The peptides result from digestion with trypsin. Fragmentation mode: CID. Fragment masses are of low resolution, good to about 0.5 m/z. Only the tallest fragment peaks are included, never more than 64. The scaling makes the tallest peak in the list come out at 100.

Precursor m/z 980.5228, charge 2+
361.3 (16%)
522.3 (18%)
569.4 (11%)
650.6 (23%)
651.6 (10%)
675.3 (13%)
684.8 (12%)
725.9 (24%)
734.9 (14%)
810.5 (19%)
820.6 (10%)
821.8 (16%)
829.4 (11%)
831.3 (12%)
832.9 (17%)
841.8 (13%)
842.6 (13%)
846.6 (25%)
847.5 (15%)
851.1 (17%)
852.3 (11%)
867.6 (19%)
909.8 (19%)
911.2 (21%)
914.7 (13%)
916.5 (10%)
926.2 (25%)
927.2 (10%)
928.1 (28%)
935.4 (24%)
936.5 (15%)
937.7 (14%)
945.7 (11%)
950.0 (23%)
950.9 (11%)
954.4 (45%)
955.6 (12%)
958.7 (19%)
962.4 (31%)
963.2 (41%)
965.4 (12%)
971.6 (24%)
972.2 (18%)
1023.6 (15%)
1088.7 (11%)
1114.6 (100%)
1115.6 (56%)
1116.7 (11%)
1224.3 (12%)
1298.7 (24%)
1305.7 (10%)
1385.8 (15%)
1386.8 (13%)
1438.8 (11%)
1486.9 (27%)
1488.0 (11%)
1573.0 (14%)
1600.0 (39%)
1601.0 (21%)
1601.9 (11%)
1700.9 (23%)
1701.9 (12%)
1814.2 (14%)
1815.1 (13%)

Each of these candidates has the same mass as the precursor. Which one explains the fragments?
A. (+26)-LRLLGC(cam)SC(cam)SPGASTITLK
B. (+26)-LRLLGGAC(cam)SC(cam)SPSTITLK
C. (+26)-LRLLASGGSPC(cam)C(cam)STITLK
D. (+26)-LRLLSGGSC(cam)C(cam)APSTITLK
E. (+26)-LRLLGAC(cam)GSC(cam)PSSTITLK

E, i.e. (+26)-LRLLGAC(cam)GSC(cam)PSSTITLK. Ion types: b and y; matched: 12 for A, 16 for B, 13 for C, 13 for D and 18 for E.

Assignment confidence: 85%
Peak labels: y3+ at 361.3, y8+ at 846.6, y14+ at 1438.8, y16++ at 832.9, y17++ at 911.2, b6+ at 650.6, b7+ at 810.5, b8+ at 867.6, b9+ at 954.4, b10+ at 1114.6, b12+ at 1298.7, b13+ at 1385.8, b14+ at 1486.9, b15+ at 1600.0, b16+ at 1700.9, b16++ at 851.1, parent-H2O++ at 971.6, b6+ iso1 at 651.6, y8+ iso1 at 847.5, b9+ iso1 at 955.6, b10+ iso1 at 1115.6, b13+ iso1 at 1386.8, b14+ iso1 at 1488.0, b15+ iso1 at 1601.0, b16+ iso1 at 1701.9